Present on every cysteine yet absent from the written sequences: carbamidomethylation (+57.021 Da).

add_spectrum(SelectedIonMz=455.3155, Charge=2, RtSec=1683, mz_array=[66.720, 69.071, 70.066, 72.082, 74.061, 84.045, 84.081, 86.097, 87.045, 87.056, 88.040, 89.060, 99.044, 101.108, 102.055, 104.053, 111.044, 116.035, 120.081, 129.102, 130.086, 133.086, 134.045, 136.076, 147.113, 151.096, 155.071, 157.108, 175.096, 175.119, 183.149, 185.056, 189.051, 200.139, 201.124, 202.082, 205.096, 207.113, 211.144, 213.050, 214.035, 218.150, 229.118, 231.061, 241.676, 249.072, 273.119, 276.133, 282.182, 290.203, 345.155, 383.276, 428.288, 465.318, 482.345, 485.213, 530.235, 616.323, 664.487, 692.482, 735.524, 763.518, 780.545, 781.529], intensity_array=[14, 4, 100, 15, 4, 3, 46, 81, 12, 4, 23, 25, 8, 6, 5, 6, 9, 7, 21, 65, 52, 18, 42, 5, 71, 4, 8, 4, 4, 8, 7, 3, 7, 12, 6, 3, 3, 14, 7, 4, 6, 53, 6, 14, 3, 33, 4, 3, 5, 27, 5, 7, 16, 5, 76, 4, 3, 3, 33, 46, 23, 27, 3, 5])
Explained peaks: y1 +K (147.113), y2 +A (218.150), y4 +PL (428.288), b3 +RLL (383.276), b4 +V (482.345), b4++ (241.676), b5++ +P (290.203), b6 +L (692.482), b7 +A (763.518), y1-H2O (129.102), y1-NH3 (130.086), y2-H2O (200.139), y2-NH3 (201.124), b4-NH3 (465.318), a6 (664.487), a7 (735.524), int(PL-CO) (183.149), int(PL) (211.144), int(PLA) (282.182), P immonium (70.066), V immonium (72.082), K-NH3 immonium (84.081), L/I immonium (86.097), K immonium (101.108)
Plausible peptides:
  RLLVPLAK (0.99)
Modified residues: none | Molecular formula: C43H80N12O9 | Calculated monoisotopic mass: 908.6171 Da | Mass error: -0.7 ppm | Matched intensity: 69% | Backbone bonds with an ion: 5 of 7

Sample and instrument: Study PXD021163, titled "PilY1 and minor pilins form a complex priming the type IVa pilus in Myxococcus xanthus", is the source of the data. The sample was taken from Myxococcus xanthus DK 1622. Recorded for this sample: strain: DK1622 derivative. Proteins were digested with trypsin. Instrument: Q Exactive.